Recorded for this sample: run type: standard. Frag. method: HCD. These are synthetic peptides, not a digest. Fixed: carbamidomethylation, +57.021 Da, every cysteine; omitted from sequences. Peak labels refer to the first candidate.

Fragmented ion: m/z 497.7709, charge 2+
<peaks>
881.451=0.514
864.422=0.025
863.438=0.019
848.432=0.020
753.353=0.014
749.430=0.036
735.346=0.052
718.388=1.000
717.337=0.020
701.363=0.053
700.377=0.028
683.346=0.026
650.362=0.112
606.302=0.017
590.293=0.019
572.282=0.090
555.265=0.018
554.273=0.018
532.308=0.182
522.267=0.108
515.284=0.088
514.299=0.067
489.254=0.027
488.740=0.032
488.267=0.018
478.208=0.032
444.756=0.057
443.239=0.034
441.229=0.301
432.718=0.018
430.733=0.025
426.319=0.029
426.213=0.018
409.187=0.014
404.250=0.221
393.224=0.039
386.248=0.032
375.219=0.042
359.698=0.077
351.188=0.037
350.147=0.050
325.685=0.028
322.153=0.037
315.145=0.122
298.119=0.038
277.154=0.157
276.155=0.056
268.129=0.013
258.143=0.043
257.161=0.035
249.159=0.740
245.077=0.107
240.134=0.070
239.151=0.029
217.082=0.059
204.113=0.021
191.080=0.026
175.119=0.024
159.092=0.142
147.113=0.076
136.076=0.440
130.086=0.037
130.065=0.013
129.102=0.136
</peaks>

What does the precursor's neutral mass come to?
993.527 Da, from (m/z − 1.00728) × 2.

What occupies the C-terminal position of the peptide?
It is lysine (K).

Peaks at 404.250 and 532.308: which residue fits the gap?
gap=128.058; residue=glutamine (Q); residue mass=128.059

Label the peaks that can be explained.
147.11 y1 +K
276.16 y2 +E
404.25 y3 +K
532.31 y4 +Q
718.39 y5 +W
359.70 y5²⁺
881.45 y6 +Y
441.23 y6²⁺
277.15 b2 +IY
848.43 b6
129.10 y1-H2O
130.09 y1-NH3
258.14 y2-H2O
514.30 y4-H2O
515.28 y4-NH3
700.38 y5-H2O
863.44 y6-H2O
864.42 y6-NH3
432.72 y6-NH3²⁺
249.16 a2
489.25 parent-NH3²⁺
257.16 int(QK)
315.15 int(WQ)
322.15 int(YW-CO)
350.15 int(YW)
443.24 int(WQK)
478.21 int(YWQ)
572.28 int(WQKE)
606.30 int(YWQK)
136.08 imm. Y
159.09 imm. W

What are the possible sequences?
1) IYWQKEK (confident, 99%)

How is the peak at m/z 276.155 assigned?
m/z 276.155 is identified as y2, representing the last 2 residues (EK), charge 1+.

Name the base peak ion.
Assignment for m/z 718.388: y5, i.e. the last 5 residues (WQKEK), charge 1+.

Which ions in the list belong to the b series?
b2 and b6.